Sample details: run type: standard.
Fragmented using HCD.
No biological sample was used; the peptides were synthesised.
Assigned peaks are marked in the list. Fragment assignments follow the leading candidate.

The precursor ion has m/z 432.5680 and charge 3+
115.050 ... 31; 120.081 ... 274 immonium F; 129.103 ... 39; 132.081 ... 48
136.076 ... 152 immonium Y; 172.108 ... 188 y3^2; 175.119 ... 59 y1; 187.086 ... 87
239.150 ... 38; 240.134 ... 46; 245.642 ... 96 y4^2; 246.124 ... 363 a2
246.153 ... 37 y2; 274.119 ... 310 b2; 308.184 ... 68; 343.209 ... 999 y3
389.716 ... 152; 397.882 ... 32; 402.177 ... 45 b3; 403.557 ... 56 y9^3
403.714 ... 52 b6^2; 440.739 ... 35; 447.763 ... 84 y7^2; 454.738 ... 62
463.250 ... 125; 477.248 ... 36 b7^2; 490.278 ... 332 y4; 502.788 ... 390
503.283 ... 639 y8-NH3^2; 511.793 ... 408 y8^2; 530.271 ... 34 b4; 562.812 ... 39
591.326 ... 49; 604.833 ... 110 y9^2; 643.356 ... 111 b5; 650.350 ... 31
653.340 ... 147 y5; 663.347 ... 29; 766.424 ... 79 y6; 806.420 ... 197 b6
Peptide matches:
#1 SWQKLYFPAR: 99%
Molecular formula: C63H90N16O14
Theoretical neutral mass: 1294.6822 Da
Precursor mass error: -0.1 ppm
Bond coverage: 9 of 9
Observed mass: 1294.682 Da
Order not shown by the fragments: none